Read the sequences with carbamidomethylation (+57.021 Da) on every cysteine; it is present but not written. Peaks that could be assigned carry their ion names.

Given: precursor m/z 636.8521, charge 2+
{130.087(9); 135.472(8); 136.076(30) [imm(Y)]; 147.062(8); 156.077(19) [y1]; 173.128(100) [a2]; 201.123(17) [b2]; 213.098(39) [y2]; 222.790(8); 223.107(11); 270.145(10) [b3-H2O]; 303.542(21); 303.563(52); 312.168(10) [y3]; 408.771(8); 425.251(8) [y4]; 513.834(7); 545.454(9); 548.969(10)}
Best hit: SLSYGAIGVIVGH
Chance of being right: 90%
Modified residues: none
Calculated monoisotopic mass: 1271.6874 Da
Matched intensity: 61%
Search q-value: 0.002
Source protein: Phosphate regulating endopeptidase X-linked (PHEX, F6ZQA0)
Neutral mass: 1271.690 Da
Cleavage: one end was not made by the enzyme

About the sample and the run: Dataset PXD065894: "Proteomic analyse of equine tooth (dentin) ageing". The sample analysed here came from Equus caballus. The sample: material: dentin. Digest: trypsin. MS used: Q Exactive HF.